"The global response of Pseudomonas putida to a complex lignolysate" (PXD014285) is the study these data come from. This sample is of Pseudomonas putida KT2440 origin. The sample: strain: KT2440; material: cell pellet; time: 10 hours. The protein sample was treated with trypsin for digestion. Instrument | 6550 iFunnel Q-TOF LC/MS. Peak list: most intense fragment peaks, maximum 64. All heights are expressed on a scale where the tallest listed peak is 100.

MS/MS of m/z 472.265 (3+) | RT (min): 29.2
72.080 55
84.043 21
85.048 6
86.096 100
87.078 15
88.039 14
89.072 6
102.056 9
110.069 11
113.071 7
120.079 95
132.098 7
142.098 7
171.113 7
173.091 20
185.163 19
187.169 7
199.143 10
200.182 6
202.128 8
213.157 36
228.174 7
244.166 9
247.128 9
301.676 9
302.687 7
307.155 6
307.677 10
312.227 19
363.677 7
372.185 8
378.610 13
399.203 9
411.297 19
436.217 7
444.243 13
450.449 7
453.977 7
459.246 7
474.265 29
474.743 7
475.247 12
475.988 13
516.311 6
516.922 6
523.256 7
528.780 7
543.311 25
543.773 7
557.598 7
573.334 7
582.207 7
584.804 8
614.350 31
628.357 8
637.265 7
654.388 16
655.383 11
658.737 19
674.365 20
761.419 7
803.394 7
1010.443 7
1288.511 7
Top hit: LVVVQDFAVEAPK
Probability: 0.99
PTMs: none | Matched intensity: 56% | Cleavages seen: 8 of 12 | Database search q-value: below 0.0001 | Source protein: Large ribosomal subunit protein uL4 (rplD, Q88QN4) | Residues: 117-129 | Measured neutral mass: 1413.773 Da
Annotated peaks: 244.166 is y2, 444.243 is y4, 543.311 is y5, 614.350 is y6, 307.677 is y6²⁺, 761.419 is y7, 213.157 is b2, 312.227 is b3, 411.297 is b4, 654.388 is b6, 543.773 is y10-NH3²⁺, 185.163 is a2, 171.113 is internal-AV, 199.143 is internal-VV, 72.080 is Imm-V, 84.043 is Imm-E-H2O, 86.096 is Imm-L/I, 88.039 is Imm-D, 102.056 is Imm-E, 120.079 is Imm-F